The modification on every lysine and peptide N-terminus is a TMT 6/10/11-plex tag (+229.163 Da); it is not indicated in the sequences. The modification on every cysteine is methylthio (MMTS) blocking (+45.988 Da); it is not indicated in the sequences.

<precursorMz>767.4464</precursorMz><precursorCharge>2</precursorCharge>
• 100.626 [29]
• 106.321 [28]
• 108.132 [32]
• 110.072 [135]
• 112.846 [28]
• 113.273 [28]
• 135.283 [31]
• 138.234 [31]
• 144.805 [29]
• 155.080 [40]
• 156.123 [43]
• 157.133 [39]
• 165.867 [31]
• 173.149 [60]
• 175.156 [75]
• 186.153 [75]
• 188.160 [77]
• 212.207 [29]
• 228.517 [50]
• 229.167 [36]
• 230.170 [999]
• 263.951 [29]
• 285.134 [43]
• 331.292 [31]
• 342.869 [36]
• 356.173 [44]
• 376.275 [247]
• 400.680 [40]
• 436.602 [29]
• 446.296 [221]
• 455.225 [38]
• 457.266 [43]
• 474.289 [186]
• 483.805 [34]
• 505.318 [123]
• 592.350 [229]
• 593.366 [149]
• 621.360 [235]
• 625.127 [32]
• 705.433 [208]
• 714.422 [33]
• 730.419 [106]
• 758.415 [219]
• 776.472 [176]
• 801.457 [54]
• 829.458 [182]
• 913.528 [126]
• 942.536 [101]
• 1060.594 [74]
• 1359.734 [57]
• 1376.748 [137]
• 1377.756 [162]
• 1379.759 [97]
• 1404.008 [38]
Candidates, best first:
1. PFFHALSEK (0.99)
Mods: only the fixed ones
Chemical formula: C68[13C]8H114N14[15N]2O17
Theoretical neutral mass: 1532.8757 Da
Backbone bonds with an ion: 7 of 8
Source protein: Thioredoxin (TXN, P08628)
Residues: 40-48
Order taken from the database: P1-F2
Matched peaks: 110.072 immonium H; 230.170 tag ion; 285.134 int. FH; 356.173 int. FHA; 376.275 y1; 446.296 a2; 457.266 y6++; 474.289 b2; 505.318 y2; 592.350 y3; 593.366 a3; 621.360 b3; 705.433 y4; 730.419 a4; 758.415 b4; 776.472 y5; 801.457 a5; 829.458 b5; 913.528 y6; 942.536 b6; 1060.594 y7

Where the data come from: Sampled organism(s): Oryctolagus cuniculus. Conditions of this sample: strain: New Zealand White; material: left ventricular myocardium; tmt channels: daunorubicin-treated and saline control, 3 animals each. Proteins were proteolysed with trypsin. Mass spectrometer: Q Exactive. Fragmentation method: HCD.